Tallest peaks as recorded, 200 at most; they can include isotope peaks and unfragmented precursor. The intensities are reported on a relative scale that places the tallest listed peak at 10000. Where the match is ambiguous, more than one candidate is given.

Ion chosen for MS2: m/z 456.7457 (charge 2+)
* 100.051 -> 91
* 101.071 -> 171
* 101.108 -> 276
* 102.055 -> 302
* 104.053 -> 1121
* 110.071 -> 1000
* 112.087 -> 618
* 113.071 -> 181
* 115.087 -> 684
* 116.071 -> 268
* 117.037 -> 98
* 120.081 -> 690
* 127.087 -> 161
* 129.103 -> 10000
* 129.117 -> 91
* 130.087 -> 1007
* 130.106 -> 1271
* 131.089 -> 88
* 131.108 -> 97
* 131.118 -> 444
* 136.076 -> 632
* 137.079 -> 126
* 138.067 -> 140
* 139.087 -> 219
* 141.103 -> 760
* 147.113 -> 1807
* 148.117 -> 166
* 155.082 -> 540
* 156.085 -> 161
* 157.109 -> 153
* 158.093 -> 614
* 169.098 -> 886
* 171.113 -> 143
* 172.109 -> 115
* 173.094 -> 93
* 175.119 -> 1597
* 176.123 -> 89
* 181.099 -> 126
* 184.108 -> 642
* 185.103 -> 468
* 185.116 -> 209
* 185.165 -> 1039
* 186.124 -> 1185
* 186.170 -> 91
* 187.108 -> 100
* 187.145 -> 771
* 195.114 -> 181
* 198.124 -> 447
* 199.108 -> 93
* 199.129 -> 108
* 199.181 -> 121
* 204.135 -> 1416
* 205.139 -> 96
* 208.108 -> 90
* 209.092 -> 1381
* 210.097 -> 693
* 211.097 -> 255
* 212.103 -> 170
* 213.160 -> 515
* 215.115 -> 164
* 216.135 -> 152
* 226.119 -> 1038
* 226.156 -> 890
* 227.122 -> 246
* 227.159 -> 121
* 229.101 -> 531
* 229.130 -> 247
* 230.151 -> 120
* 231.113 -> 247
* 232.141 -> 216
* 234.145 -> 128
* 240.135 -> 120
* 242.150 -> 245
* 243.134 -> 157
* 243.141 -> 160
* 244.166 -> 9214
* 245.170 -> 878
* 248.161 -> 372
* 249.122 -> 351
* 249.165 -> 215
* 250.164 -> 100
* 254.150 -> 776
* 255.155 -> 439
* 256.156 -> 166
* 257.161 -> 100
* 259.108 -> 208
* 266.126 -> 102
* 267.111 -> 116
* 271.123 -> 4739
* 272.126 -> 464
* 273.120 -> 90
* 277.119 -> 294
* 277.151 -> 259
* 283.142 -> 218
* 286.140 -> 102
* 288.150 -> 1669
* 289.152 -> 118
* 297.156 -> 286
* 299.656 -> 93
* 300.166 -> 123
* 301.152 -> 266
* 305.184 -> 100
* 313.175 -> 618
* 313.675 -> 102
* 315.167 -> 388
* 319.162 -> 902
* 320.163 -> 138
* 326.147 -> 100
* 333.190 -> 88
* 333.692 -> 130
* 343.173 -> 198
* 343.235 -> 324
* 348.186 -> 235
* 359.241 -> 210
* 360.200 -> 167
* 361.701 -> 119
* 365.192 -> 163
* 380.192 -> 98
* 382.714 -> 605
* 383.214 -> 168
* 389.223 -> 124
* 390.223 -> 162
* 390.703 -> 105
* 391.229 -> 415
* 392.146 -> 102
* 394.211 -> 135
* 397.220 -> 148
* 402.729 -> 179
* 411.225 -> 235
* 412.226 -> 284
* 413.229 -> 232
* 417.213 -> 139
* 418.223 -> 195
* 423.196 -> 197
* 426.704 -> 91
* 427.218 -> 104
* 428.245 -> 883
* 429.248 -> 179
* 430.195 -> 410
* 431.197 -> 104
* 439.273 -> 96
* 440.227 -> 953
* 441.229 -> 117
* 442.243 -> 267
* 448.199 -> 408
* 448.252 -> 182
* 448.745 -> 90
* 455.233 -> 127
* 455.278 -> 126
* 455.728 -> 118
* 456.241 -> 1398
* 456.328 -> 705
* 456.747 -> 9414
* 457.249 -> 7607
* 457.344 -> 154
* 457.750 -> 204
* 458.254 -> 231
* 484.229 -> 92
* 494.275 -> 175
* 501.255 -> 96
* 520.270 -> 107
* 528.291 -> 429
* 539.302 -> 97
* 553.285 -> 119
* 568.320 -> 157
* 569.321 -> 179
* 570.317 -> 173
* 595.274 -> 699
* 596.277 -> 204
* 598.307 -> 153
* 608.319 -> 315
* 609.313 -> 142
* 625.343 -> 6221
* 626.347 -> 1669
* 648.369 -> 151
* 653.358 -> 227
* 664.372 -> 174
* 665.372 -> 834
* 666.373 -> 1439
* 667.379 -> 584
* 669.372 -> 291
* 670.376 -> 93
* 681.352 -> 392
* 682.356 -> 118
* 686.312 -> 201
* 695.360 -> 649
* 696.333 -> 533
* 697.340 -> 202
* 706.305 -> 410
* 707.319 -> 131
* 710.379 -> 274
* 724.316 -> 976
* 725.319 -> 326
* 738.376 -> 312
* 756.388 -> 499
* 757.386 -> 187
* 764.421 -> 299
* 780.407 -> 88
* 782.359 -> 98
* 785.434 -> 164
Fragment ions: 175.12 y1, 232.14 y2, 360.20 y3, 229.13 y4^2+, 528.29 y5, 625.34 y6, 313.18 y6^2+, 391.23 y7^2+, 288.15 b2, 277.15 b5^2+, 681.35 b6, 738.38 b7, 157.11 y1-18, 158.09 y1-17, 215.12 y2-17, 343.17 y3-17, 440.23 y4-17, 608.32 y6-17, 764.42 y7-17, 382.71 y7-17^2+, 271.12 b2-17, 653.36 a6, 710.38 a7, 456.75 prec^2+, 283.14 int(PQG), 297.16 int(APQ), 394.21 int(PAPQ), 101.07 immonium Q, 104.05 immonium M, 112.09 immonium R-17, 176.12 y1 isotope, 272.13 b2-17 isotope, 289.15 b2 isotope, 313.68 y6^2+ isotope, 383.21 y7-17^2+ isotope, 441.23 y4-17 isotope, 457.25 prec^2+ isotope, 457.75 prec^2+ 2nd isotope, 458.25 prec^2+ 3rd isotope, 626.35 y6 isotope, 682.36 b6 isotope
Leading candidate: MRPAPQGR, near certain
Molecular formula: C37H65N15O10S
Calculated monoisotopic mass: 911.4760 Da
Precursor mass error: +1.0 ppm
Intensity explained: 38%
Neutral mass: 911.477 Da

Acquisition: Experimental condition: organism: human gut metagenome; material: feces; clinical group: healthy. Digestion: trypsin. Fragmentation by HCD; spectra measured on orbitrap.